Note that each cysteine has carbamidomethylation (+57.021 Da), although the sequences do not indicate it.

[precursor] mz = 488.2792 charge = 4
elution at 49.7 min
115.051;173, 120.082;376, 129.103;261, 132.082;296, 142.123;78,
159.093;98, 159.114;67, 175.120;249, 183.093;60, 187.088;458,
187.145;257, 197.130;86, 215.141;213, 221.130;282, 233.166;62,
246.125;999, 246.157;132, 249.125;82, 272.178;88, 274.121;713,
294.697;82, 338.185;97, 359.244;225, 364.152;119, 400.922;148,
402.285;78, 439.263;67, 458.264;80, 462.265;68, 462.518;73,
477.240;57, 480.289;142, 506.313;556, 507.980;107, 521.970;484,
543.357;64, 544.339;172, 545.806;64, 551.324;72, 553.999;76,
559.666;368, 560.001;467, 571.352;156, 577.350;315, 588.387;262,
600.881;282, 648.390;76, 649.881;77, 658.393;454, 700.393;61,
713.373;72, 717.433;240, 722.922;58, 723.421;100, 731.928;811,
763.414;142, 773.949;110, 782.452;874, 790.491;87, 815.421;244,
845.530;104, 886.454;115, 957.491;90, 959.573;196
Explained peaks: 175.120: y1; 402.285: y3; 588.387: y5; 294.697: y5 2+; 717.433: y6; 845.530: y7; 959.573: y8; 480.289: y8 2+; 544.339: y9 2+; 600.881: y10 2+; 400.922: y10 3+; 658.393: y11 2+; 439.263: y11 3+; 731.928: y12 2+; 782.452: y13 2+; 521.970: y13 3+; 559.666: y14 3+; 274.121: b2; 649.881: y11-NH3 2+; 722.922: y12-H2O 2+; 723.421: y12-NH3 2+; 246.125: a2; 187.145: internal IT-CO; 197.130: internal IT-H2O; 215.141: internal IT; 221.130: internal TF-CO; 249.125: internal TF; 364.152: internal TFD; 477.240: internal ITFD; 120.082: imm F; 159.093: imm W; 560.001: y14 3+ isotope
ID: SWITFDLKNKEVSVKR [almost certain]
Monoisotopic mass: 1949.0734 Da; Mass error: +7.3 ppm; Share of listed intensity explained: 66%; Bonds covered: 12 of 15; Protein: T-cell surface glycoprotein CD4 (CD4, P01730); Residues: 250-265; Order not fixed by the main ion series: S1-W2, V12-S13, V14-K15

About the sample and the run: Biological source: Homo sapiens. The protein sample was treated with trypsin for digestion. Acquired with HCD fragmentation.